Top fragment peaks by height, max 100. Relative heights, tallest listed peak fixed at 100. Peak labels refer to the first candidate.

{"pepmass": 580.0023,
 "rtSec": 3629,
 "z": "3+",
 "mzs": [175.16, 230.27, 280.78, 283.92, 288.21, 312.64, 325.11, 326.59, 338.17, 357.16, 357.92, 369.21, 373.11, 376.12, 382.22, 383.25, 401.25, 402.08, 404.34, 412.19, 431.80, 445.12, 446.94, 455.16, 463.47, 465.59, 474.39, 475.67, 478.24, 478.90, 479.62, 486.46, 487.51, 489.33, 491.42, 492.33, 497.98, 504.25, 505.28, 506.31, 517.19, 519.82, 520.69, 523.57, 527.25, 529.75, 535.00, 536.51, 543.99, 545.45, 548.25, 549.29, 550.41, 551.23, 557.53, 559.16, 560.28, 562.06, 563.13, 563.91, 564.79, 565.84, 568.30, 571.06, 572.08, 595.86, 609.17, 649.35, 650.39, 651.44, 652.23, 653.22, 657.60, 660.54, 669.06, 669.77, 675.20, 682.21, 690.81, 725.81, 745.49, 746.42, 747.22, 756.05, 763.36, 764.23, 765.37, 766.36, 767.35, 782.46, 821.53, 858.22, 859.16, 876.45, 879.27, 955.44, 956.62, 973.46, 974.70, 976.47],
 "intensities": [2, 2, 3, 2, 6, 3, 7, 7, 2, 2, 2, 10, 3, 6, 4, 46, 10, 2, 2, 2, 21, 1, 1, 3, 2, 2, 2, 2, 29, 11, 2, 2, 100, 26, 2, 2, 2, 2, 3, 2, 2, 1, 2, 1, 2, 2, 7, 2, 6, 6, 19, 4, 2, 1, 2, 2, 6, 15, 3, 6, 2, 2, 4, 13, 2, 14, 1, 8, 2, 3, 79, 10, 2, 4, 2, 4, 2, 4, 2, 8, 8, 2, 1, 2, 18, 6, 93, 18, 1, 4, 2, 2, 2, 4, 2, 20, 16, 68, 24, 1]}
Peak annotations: {"288.21": "y2", "382.22": "y6²⁺", "383.25": "y3-H2O", "401.25": "y3", "402.08": "y3 isotope", "431.80": "b5²⁺", "478.24": "y8-H2O²⁺", "487.51": "y8²⁺", "489.33": "b2", "548.25": "y4", "549.29": "y4 isotope", "595.86": "b8²⁺", "649.35": "y5", "650.39": "y5 isotope", "652.23": "b3", "653.22": "b3 isotope", "725.81": "b10²⁺", "763.36": "y6", "764.23": "y6 isotope", "765.37": "b4", "766.36": "b4 isotope", "782.46": "b11²⁺", "876.45": "y7", "973.46": "y8"}
Suggested sequence: (tmt)-VC(cam)YLPLNTFLLR [very strong]
Monoisotopic mass: 1736.9850 Da
Precursor mass error: +0.0 ppm
Bond coverage: 10 of 11
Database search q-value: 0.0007
From protein: FERM, ARHGEF and pleckstrin domain-containing protein 1 (FARP1, Q9Y4F1)
Organism: Homo sapiens
Neutral mass: 1736.985 Da

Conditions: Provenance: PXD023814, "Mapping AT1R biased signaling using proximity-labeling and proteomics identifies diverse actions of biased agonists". The sample derives from Homo sapiens. The sample: material: cells (streptavidin-enriched proximity-labeled proteins); genotype: doxycycline-inducible AT1R-APEX overexpression; extract: biotin-streptavidin enrichment; method: TMT multiplexed labeling, Orbitrap. The protein sample was treated with trypsin for digestion. Ions fragmented via CID. MS2 resolution: low (0.5 m/z tolerance).